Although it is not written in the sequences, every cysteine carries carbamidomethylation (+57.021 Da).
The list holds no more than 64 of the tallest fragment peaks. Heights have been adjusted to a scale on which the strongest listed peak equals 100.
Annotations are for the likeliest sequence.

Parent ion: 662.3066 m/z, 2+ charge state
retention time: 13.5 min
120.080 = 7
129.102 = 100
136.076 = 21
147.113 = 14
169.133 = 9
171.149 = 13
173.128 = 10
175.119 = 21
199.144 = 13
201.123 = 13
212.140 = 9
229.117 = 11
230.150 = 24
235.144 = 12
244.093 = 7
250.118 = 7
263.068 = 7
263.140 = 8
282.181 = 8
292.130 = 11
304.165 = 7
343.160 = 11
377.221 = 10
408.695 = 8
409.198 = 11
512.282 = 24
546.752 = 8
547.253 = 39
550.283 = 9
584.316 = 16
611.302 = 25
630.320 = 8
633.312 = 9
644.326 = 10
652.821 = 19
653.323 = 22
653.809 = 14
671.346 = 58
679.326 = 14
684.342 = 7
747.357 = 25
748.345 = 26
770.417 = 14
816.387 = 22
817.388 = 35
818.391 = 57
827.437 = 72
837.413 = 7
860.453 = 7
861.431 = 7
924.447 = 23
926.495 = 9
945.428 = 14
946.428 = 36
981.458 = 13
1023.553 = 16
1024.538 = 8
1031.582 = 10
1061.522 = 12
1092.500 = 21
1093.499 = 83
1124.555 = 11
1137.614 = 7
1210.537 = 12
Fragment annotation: 175.119: y1; 633.312: y5; 747.357: y6; 818.391: y7; 981.458: y8; 1210.537: y10; 229.117: b2; 343.160: b3; 201.123: a2; 136.076: imm(Y)
Leading candidate: IDNYANCNLAR 0.99
Share of listed intensity explained: 16%
Cleavage: one end was not made by the enzyme
Order not shown by the fragments: C7-A10

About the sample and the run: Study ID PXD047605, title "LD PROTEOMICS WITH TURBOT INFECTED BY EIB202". Biological source: Scophthalmus maximus. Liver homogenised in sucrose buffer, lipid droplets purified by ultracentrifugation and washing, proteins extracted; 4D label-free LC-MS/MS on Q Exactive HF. Experimental condition: material: liver lipid droplets; time: 48 hours post-injection; treatment: PBS injection (control). Protein cleavage by trypsin. MS/MS on Q Exactive HF, fragmentation by HCD.